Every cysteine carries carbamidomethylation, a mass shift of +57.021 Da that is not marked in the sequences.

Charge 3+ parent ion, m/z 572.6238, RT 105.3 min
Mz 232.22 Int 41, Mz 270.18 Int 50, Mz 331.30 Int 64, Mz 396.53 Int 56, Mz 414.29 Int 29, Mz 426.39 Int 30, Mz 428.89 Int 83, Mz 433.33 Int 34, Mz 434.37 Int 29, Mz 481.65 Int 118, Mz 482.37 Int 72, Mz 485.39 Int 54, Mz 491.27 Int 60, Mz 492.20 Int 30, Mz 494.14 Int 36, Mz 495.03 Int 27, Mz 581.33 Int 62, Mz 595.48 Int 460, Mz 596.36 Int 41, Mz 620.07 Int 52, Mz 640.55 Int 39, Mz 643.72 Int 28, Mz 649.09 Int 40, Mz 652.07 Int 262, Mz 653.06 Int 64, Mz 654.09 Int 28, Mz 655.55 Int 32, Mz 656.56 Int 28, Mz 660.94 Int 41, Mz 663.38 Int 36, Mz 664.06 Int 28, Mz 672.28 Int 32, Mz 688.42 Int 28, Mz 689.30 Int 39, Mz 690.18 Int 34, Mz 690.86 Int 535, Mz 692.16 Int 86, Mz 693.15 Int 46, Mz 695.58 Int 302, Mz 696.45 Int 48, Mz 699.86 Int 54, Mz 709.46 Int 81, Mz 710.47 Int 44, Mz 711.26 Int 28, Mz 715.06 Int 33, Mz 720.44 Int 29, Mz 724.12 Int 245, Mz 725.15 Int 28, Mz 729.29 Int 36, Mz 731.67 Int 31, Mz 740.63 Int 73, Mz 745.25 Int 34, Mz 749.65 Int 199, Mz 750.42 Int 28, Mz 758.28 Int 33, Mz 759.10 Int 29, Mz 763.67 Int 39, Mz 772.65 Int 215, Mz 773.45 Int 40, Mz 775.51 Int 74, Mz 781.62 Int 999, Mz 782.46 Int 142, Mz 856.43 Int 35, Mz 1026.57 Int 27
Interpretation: GPN[Deamidated]GSLYGLM[Oxidation]QLHVGR
How sure: confident
Modifications: deamidation on N3 and oxidation on M10; Formula: C74H118N22O23S; Precursor mass error: +2.0 ppm; Organism: Bdellovibrio bacteriovorus; Observed mass: 1714.850 Da; Residues whose order the peaks leave open: G1-P2, L12-H13, G15-R16
What each peak is: 232.22 -> y2 | 331.30 -> y3 | 581.33 -> y5 | 709.46 -> y6 | 856.43 -> y7 | 428.89 -> y7++ | 485.39 -> y8++ | 1026.57 -> y9 | 595.48 -> y10++ | 652.07 -> y11++ | 695.58 -> y12++ | 724.12 -> y13++ | 781.62 -> y14++ | 270.18 -> b3 | 414.29 -> b5 | 772.65 -> y14-H2O++ | 710.47 -> y6 M+1

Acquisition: Sample details: organism: Bdellovibrio bacteriovorus; material: cells; extract: sucrose gradient top fraction (soluble cytosolic proteins); method: LTQ Orbitrap Velos, CID, 120 min stepped gradient. Digested with trypsin. Which fragmentation method? CID. Fragment masses are of low resolution, good to about 0.5 m/z.